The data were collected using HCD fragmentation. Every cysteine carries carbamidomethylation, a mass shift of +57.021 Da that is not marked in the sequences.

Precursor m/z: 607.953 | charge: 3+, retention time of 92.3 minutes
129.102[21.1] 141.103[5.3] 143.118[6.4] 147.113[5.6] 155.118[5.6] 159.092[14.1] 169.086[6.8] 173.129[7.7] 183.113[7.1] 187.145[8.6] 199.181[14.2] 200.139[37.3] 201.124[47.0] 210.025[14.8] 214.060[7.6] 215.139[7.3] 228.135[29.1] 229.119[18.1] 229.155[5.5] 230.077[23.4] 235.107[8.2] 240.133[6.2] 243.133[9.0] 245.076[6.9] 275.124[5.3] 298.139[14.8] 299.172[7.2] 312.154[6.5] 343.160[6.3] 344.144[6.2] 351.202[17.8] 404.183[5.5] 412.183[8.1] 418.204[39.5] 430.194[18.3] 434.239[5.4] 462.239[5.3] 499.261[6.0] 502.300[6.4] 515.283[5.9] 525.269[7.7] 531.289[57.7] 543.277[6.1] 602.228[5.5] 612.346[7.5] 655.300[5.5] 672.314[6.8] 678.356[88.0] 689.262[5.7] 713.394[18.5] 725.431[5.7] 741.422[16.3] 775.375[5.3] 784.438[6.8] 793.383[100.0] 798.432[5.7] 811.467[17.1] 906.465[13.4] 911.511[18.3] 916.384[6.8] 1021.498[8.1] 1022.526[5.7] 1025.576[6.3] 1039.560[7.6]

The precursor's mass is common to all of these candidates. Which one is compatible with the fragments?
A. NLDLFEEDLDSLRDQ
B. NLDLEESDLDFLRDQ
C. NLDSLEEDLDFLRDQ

C, which is NLDSLEEDLDFLRDQ. Matched ions (b and y): 4 for A, 9 for B and 12 for C.

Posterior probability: 0.99
Peak identities:
| m/z | ion |
|---|---|
| 173.129 | int. SL-28 |
| 183.113 | int. SL-18 |
| 200.139 | a2 |
| 201.124 | int. SL |
| 215.139 | int. LE-28 |
| 228.135 | b2 |
| 229.119 | int. LD |
| 243.133 | int. LE |
| 245.076 | y2-17 |
| 343.160 | b3 |
| 344.144 | int. DLD |
| 412.183 | b4-18 |
| 418.204 | y3 |
| 430.194 | b4 |
| 515.283 | a5 |
| 525.269 | b5-18 |
| 531.289 | y4 |
| 543.277 | b5 |
| 655.300 | b6-17 |
| 672.314 | b6 |
| 678.356 | y5 |
| 775.375 | y6-18 |
| 793.383 | y6 |
| 906.465 | y7 |
| 916.384 | b8 |
| 1021.498 | y8 |